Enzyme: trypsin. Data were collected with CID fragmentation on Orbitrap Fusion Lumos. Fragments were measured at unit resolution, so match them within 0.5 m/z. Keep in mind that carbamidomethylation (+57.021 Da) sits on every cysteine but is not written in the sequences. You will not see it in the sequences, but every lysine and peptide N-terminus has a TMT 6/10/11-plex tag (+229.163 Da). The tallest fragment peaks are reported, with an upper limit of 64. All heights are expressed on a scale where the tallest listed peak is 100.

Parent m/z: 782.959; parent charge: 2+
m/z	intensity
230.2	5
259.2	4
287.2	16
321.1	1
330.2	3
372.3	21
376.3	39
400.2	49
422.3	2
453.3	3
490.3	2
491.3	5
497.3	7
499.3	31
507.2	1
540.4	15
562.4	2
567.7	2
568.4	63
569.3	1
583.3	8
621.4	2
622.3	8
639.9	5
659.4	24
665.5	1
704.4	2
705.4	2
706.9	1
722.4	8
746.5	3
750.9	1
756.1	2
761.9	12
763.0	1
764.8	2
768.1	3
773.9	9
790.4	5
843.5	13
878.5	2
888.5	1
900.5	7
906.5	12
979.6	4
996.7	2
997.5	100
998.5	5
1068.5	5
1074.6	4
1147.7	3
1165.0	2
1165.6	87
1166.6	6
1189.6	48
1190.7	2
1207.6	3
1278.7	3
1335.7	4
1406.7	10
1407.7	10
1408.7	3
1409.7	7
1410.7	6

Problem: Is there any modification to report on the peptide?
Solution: No modifications to list.

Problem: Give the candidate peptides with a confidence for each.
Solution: GLPAPGPSPADK
How sure: 0.99
Other candidates: none close

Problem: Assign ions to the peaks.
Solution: 259.2 is a1, 287.2 is b1, 372.3 is a2, 376.3 is y1, 400.2 is b2, 491.3 is y2, 497.3 is b3, 499.3 is y8^2, 540.4 is a4, 562.4 is y3, 568.4 is b4, 569.3 is b4 13C, 583.3 is y10^2, 639.9 is y11^2, 659.4 is y4, 704.4 is b6-H2O, 722.4 is b6, 746.5 is y5, 773.9 is p-H2O^2, 843.5 is y6, 888.5 is b8-H2O, 900.5 is y7, 906.5 is b8, 979.6 is y8-H2O, 997.5 is y8, 998.5 is y8 13C, 1068.5 is y9, 1074.6 is b10, 1147.7 is y10-H2O, 1165.6 is y10, 1166.6 is y10 13C, 1189.6 is b11, 1190.7 is b11 13C, 1278.7 is y11

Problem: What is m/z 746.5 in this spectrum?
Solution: Ion: y5. m/z: 746.5. Corresponds to the last 5 residues (SPADK), charge 1+.

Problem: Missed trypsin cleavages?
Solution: No site was missed.

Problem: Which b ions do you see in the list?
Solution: b1, b2, b3, b4, b6, b8, b10 and b11.

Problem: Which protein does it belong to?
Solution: Actin nucleation-promoting factor WAS (WAS, P42768), residues 214 to 225.